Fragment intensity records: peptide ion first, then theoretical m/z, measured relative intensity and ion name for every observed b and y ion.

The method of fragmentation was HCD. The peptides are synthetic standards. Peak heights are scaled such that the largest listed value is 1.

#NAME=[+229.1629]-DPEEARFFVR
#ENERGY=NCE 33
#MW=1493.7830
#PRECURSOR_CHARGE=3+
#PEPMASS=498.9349
175.119: 0.190 = y1
274.187: 0.030 = y2
345.197: 0.510 = b1
398.235: 0.790 = y6^2+
421.256: 0.050 = y3
442.250: 0.050 = b2
462.756: 0.170 = y7^2+
464.240: 0.060 = b6^2+
537.775: 0.050 = b7^2+
568.324: 0.100 = y4
571.292: 0.160 = b3
575.804: 1.000 = y9^2+
611.309: 0.130 = b8^2+
660.843: 0.140 = b9^2+
700.335: 0.240 = b4
END

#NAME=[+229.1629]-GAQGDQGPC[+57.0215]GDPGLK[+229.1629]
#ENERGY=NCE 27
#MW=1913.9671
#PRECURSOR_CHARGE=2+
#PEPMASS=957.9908
287.192: 0.010 = b1
358.229: 0.020 = b2
376.276: 0.100 = y1
486.287: 0.040 = b3
489.360: 0.010 = y2
543.309: 0.010 = b4
643.434: 1.000 = y4
658.336: 0.200 = b5
786.394: 0.040 = b6
843.416: 0.030 = b7
1072.566: 0.020 = y8
1129.587: 0.020 = y9
1257.646: 0.030 = y10
1272.548: 0.280 = b11
END

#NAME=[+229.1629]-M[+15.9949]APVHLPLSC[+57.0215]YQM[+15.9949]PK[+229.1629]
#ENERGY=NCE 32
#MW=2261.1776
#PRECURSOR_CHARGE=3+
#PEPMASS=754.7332
237.168: 0.020 = y2^2+
376.276: 0.130 = y1
391.215: 1.000 = b5^2+
447.757: 0.320 = b6^2+
448.243: 0.200 = b2
473.328: 0.960 = y2
496.283: 0.060 = b7^2+
536.262: 0.010 = y6^2+
545.295: 0.020 = b3
552.826: 0.090 = b8^2+
579.778: 0.010 = y7^2+
596.341: 0.030 = b9^2+
620.364: 0.190 = y3
636.320: 0.010 = y8^2+
644.364: 0.560 = b4
676.357: 0.080 = b10^2+
684.846: 0.260 = y9^2+
741.388: 0.050 = y10^2+
748.422: 0.130 = y4
757.888: 0.050 = b11^2+
781.423: 0.420 = b5
809.918: 0.010 = y11^2+
821.918: 0.090 = b12^2+
894.507: 0.320 = b6
911.486: 0.100 = y5
1071.516: 0.060 = y6
1104.644: 0.010 = b8
1158.548: 0.110 = y7
1271.633: 0.030 = y8
1351.706: 0.030 = b10
1368.685: 0.170 = y9
END

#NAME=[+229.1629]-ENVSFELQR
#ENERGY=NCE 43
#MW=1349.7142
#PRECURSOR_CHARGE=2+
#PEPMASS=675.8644
175.119: 1.000 = y1
303.178: 0.160 = y2
359.213: 0.440 = b1
390.206: 0.040 = y6^2+
416.262: 0.440 = y3
473.256: 0.600 = b2
572.324: 0.410 = b3
659.356: 0.640 = b4
692.373: 0.070 = y5
779.405: 0.190 = y6
806.425: 0.340 = b5
878.473: 0.080 = y7
935.467: 0.480 = b6
992.516: 0.180 = y8
1048.551: 0.050 = b7
1176.610: 0.080 = b8
END

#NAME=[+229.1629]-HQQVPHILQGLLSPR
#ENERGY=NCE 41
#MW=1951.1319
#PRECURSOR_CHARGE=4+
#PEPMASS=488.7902
175.119: 0.340 = y1
184.118: 0.030 = b1^2+
248.147: 0.080 = b2^2+
272.172: 0.250 = y2
312.177: 0.520 = b3^2+
319.514: 0.050 = b6^3+
357.208: 0.020 = b7^3+
359.204: 0.440 = y3
361.711: 0.620 = b4^2+
367.229: 0.260 = b1
410.237: 0.110 = b5^2+
442.272: 0.030 = y8^2+
472.288: 0.610 = y4
478.767: 1.000 = b6^2+
495.288: 0.210 = b2
535.309: 0.150 = b7^2+
585.372: 0.110 = y5
591.851: 0.080 = b8^2+
623.346: 0.420 = b3
642.393: 0.290 = y6
655.880: 0.030 = b9^2+
684.391: 0.030 = b10^2+
722.415: 0.930 = b4
770.452: 0.160 = y7
819.467: 0.020 = b5
883.536: 0.110 = y8
956.526: 0.070 = b6
996.620: 0.030 = y9
1133.679: 0.010 = y10
END

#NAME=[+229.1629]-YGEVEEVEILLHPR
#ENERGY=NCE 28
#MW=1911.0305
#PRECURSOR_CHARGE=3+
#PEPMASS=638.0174
175.119: 0.120 = y1
205.119: 0.050 = y3^2+
261.661: 0.080 = y4^2+
272.172: 0.540 = y2
318.203: 0.140 = y5^2+
374.745: 0.140 = y6^2+
409.231: 0.680 = y3
439.266: 0.150 = y7^2+
488.801: 0.160 = y8^2+
522.315: 0.830 = y4
553.322: 0.070 = y9^2+
579.298: 0.270 = b3
617.843: 0.040 = y10^2+
635.399: 0.940 = y5
678.366: 0.470 = b4
748.483: 0.560 = y6
807.409: 0.520 = b5
820.940: 0.160 = b12^2+
877.525: 0.670 = y7
936.451: 1.000 = b6
976.594: 0.150 = y8
1035.520: 0.200 = b7
1105.636: 0.070 = y9
1164.562: 0.540 = b8
1234.679: 0.030 = y10
1277.646: 0.110 = b9
1390.730: 0.050 = b10
1503.814: 0.050 = b11
END

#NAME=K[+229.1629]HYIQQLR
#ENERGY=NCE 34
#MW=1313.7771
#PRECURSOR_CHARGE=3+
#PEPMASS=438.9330
175.119: 0.170 = y1
248.166: 1.000 = b2^2+
288.203: 0.040 = y2
329.697: 0.530 = b3^2+
386.239: 0.030 = b4^2+
416.262: 0.080 = y3
450.269: 0.030 = b5^2+
479.267: 0.050 = y7^2+
495.324: 0.360 = b2
514.298: 0.010 = b6^2+
544.320: 0.360 = y4
657.404: 0.390 = y5
820.468: 0.250 = y6
END

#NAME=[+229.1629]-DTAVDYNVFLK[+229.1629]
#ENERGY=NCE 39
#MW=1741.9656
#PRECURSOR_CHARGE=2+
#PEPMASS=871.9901
345.197: 0.420 = b1
376.276: 1.000 = y1
446.245: 0.310 = b2
489.360: 0.350 = y2
517.282: 0.650 = b3
616.350: 0.270 = b4
636.428: 0.470 = y3
731.377: 0.800 = b5
735.497: 0.190 = y4
849.540: 0.130 = y5
894.441: 0.190 = b6
1008.484: 0.630 = b7
1012.603: 0.230 = y6
1107.552: 0.240 = b8
1254.620: 0.220 = b9
END